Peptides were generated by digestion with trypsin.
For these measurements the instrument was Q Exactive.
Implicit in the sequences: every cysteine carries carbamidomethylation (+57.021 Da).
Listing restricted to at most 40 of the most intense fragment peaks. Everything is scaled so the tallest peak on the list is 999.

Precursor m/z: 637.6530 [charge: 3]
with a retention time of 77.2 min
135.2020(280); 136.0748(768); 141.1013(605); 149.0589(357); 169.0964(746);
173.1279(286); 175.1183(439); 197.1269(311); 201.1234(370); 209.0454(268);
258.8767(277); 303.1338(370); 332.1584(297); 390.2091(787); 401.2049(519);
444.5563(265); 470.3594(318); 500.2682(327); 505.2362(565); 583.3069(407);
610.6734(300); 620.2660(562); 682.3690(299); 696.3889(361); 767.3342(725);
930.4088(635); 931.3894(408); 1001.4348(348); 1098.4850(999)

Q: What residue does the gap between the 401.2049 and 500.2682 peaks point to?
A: The match is valine (V): gap 99.0633, residue mass 99.0684.

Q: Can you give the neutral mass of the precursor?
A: 1909.937 Da, which is the difference m/z − 1.00728 multiplied by 3.

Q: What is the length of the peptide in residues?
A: Number of residues: 17.

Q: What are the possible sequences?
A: VTEAVITVPAYFDDSQR - confident

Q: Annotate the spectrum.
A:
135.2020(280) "unassigned"; 136.0748(768) "immonium Y"; 141.1013(605) "PA-CO internal"; 149.0589(357) "unassigned"; 169.0964(746) "PA internal";
173.1279(286) "a2"; 175.1183(439) "y1"; 197.1269(311) "VP internal"; 201.1234(370) "b2"; 209.0454(268) "unassigned";
258.8767(277) "unassigned"; 303.1338(370) "unassigned"; 332.1584(297) "PAY internal"; 390.2091(787) "y3"; 401.2049(519) "b4";
444.5563(265) "unassigned"; 470.3594(318) "unassigned"; 500.2682(327) "b5"; 505.2362(565) "y4"; 583.3069(407) "unassigned";
610.6734(300) "unassigned"; 620.2660(562) "y5"; 682.3690(299) "unassigned"; 696.3889(361) "b7-H2O"; 767.3342(725) "y6";
930.4088(635) "y7"; 931.3894(408) "unassigned"; 1001.4348(348) "y8"; 1098.4850(999) "y9"

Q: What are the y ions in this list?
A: y1, y3, y4, y5, y6, y7, y8 and y9.